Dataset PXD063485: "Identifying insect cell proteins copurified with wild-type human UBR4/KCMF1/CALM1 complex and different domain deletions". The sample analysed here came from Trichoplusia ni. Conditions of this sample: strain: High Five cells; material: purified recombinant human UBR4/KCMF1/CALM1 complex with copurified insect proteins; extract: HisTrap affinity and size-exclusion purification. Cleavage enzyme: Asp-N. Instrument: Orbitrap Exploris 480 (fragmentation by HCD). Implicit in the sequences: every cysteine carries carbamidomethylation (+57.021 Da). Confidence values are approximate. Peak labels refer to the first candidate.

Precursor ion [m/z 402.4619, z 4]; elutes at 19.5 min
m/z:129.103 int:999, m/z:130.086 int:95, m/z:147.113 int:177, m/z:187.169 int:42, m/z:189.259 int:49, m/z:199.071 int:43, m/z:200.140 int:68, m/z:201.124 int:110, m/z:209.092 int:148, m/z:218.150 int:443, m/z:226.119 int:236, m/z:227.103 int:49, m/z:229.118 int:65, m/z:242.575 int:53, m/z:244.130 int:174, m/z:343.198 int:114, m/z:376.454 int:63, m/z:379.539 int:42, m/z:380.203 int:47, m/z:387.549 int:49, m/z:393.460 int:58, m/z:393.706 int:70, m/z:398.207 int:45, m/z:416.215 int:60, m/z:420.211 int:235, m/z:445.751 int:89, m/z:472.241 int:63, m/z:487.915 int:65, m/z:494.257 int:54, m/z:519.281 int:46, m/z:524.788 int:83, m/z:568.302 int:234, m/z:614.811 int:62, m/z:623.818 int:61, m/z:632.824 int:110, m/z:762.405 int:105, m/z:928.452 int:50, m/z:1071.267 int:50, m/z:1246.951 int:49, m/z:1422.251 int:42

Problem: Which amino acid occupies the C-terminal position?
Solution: Lysine, written K.

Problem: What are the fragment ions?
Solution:
147.113: y1 +K
218.150: y2 +A
420.211: y4 +SD
519.281: y5 +V
762.405: y7 +DK
445.751: y8 2+ +K
524.788: y10 2+ +SA
568.302: y11 2+ +S
632.824: y12 2+ +E
244.130: b2 +DK
343.198: b3 +V
472.241: b4 +E
129.103: y1-H2O
130.086: y1-NH3
200.140: y2-H2O
201.124: y2-NH3
623.818: y12-H2O 2+
226.119: b2-H2O
227.103: b2-NH3
398.207: p-NH3 4+
229.118: int(VE)

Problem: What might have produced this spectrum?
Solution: DKVESSAKDKVSDAK
Confidence in the match: confident